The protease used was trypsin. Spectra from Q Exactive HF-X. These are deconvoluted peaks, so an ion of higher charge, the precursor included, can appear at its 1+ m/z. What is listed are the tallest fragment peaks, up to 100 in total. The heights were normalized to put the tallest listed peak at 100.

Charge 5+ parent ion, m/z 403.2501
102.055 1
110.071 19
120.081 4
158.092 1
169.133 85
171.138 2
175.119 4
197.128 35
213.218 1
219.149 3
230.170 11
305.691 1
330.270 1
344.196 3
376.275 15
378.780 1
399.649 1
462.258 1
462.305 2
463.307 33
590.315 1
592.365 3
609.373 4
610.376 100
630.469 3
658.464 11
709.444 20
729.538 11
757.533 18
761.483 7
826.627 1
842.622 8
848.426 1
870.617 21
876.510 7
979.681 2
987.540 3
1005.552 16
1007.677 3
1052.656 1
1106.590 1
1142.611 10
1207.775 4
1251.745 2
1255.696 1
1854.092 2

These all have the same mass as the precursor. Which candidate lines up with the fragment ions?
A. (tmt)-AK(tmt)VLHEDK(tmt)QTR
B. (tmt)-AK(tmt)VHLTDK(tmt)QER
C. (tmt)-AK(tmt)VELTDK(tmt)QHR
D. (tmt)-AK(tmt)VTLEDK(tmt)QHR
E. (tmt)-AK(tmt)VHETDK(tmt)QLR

A = (tmt)-AK(tmt)VLHEDK(tmt)QTR. Matched b and y ions stand at 11 for A, 6 for B, 4 for C, 4 for D and 4 for E.

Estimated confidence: 99%
Annotation: 175.119 is y1+, 761.483 is y4+, 876.510 is y5+, 1005.552 is y6+, 1142.611 is y7+, 1255.696 is y8+, 658.464 is b2+, 757.533 is b3+, 870.617 is b4+, 1007.677 is b5+, 1251.745 is b7+, 158.092 is y1-NH3+, 987.540 is y6-H2O+, 630.469 is a2+, 729.538 is a3+, 842.622 is a4+, 979.681 is a5+, 399.649 is precursor-H2O^5, 102.055 is imm(E), 110.071 is imm(H), 230.170 is whole tag